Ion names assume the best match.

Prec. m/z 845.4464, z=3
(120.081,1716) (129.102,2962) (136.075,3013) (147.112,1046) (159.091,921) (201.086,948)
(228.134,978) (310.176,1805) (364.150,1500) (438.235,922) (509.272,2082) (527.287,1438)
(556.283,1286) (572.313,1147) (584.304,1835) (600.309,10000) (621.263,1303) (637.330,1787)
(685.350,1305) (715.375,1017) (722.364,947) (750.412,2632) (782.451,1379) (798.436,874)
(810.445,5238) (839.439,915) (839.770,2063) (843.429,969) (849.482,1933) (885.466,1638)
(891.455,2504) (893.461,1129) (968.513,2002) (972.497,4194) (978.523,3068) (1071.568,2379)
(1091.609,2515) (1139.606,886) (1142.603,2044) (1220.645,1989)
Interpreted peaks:
imm. F	120.081
y1-H2O	129.102
imm. Y	136.075
y1	147.112
y2	310.176
y3	438.235
y4	509.272
b9(2+)	527.287
a5	572.313
b10(2+)	584.304
b5	600.309
y5	637.330
int(PIKDNF)	715.375
b12(2+)	722.364
y6	750.412
a7	782.451
b7	810.445
prec-H2O(3+)	839.439
prec-NH3(3+)	839.770
b14(2+)	843.429
y7	849.482
y8	978.523
y9	1091.609
y10	1220.645
Sequence: NRETVPIKDNFELEVLQAQYK
ID confidence: 0.99
Could also be: none
Chemical formula: C113H180N30O36 | From protein: ATR-interacting protein (ATRIP, Q8WXE1) | Organism: Homo sapiens | Neutral mass: 2533.317 Da | Order taken from the database: N1-V5, P6-I7, K8-D9

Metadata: Sample from Homo sapiens. Recorded for this sample: extract: whole proteome; method: triplex SILAC (light/medium/heavy), basic reversed-phase fractionation, Q Exactive; silac mix: light lenalidomide 1 uM, medium lenalidomide 10 uM, heavy DMSO; fraction: 08. The protein sample was treated with trypsin for digestion. Fragmentation method: HCD.